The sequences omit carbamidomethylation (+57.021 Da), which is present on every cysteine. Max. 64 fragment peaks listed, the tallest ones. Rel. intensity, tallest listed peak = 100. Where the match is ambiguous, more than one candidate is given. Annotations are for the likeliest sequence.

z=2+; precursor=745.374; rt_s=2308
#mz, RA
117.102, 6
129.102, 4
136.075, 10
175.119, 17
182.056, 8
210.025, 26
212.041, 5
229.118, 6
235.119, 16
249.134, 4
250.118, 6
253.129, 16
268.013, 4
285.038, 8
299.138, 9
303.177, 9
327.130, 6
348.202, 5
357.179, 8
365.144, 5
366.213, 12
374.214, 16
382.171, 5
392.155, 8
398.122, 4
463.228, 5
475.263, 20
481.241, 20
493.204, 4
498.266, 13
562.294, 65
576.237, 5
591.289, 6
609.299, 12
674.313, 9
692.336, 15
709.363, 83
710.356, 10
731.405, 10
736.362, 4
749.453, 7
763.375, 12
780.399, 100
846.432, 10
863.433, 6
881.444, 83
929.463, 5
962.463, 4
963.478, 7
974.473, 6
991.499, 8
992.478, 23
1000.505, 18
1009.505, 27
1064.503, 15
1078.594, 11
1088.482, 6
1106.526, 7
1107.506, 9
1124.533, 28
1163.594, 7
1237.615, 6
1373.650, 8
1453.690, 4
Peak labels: 175.119 -> y1+ +R, 303.177 -> y2+ +Q, 374.214 -> y3+ +A, 475.263 -> y4+ +T, 562.294 -> y5+ +S, 709.363 -> y6+ +F, 780.399 -> y7+ +A, 881.444 -> y8+ +T, 1009.505 -> y9+ +Q, 1124.533 -> y10+ +D, 1237.615 -> y11+ +I, 253.129 -> b2+ +VH[Oxidation], 366.213 -> b3+ +I, 481.241 -> b4+ +D, 609.299 -> b5+ +Q, 863.433 -> y8-H2O+, 991.499 -> y9-H2O+, 992.478 -> y9-NH3+, 1106.526 -> y10-H2O+, 1107.506 -> y10-NH3+, 1373.650 -> y12-NH3+, 235.119 -> b2-H2O+, 348.202 -> b3-H2O+, 463.228 -> b4-H2O+, 591.289 -> b5-H2O+, 692.336 -> b6-H2O+, 763.375 -> b7-H2O+, 736.362 -> precursor-H2O++, 229.118 -> int ID, 357.179 -> int IDQ, 382.171 -> int H[Oxidation]ID
Match: VH[Oxidation]IDQTAFSTAQR
Assignment confidence: fair

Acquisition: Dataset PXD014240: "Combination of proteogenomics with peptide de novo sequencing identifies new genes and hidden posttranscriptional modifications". This sample is of Sordaria macrospora origin. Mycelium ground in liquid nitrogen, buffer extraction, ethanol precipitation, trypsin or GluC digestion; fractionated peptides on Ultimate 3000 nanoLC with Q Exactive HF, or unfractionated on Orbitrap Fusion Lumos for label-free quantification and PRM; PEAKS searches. The sample: strain: R19027 (wild type); genotype: wild type; genome: PRJNA391581; material: mycelium; time: 7 days; medium: BMM liquid medium; method: trypsin digestion, pH 8. The protease used was trypsin.